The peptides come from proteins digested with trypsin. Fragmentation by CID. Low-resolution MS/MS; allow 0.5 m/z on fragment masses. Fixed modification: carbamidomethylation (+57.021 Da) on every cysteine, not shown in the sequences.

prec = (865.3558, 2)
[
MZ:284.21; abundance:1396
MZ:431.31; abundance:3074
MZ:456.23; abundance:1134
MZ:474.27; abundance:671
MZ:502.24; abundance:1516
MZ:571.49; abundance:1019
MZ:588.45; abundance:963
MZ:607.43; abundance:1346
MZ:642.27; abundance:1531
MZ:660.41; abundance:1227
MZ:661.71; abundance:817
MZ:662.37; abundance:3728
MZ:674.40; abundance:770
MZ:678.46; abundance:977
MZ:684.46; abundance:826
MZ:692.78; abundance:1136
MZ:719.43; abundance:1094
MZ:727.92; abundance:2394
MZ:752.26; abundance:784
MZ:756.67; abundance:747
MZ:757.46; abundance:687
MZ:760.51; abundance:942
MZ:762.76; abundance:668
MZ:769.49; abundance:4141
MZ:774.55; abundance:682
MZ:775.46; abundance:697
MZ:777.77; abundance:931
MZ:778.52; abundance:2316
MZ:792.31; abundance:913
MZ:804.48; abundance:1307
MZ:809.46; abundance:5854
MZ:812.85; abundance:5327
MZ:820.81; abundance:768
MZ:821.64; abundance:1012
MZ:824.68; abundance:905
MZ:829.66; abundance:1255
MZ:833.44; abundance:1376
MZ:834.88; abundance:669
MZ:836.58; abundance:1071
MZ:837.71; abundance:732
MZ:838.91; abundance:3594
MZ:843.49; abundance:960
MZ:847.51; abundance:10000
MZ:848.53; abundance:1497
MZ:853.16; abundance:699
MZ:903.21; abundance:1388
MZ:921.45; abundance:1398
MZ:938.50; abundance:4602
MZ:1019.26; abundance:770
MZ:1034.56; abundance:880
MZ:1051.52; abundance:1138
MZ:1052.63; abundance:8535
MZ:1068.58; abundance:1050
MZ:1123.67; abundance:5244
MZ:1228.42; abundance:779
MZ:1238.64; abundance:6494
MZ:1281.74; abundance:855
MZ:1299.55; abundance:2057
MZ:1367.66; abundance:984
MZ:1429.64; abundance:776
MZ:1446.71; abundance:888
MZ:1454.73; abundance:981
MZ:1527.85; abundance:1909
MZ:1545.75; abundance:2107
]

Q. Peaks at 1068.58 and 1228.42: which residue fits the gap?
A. Here the gap is 159.84, a match for cysteine (C) with carbamidomethylation with its residue mass of 160.03.

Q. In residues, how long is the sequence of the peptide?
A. Residues: 15.

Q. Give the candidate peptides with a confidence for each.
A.
1. SSTSEDANEM(+15.99)CAFVR(+10.01)	very strong, 99%

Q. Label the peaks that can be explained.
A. y2 (284.21), y3 (431.31), b5-H2O (474.27), y4 (502.24), b6 (607.43), b7-H2O (660.41), y5 (662.37), b7 (678.46), y11(2+) (684.46), y12(2+) (727.92), y13-H2O(2+) (769.49), b8-H2O (774.55), b8-NH3 (775.46), y13(2+) (778.52), b8 (792.31), y6 (809.46), b9 (921.45), y7 (938.50), y8-H2O (1034.56), b10-NH3 (1051.52), y8 (1052.63), b10 (1068.58), y9 (1123.67), b11 (1228.42), y10 (1238.64), b12 (1299.55), y11 (1367.66), b13-NH3 (1429.64), b13 (1446.71), y12 (1454.73), b14 (1545.75)

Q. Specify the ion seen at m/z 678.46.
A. m/z 678.46 is assigned as b7, that is, the first 7 residues (SSTSEDA), charge 1+.

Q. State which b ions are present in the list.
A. b6, b7, b8, b9, b10, b11, b12, b13 and b14.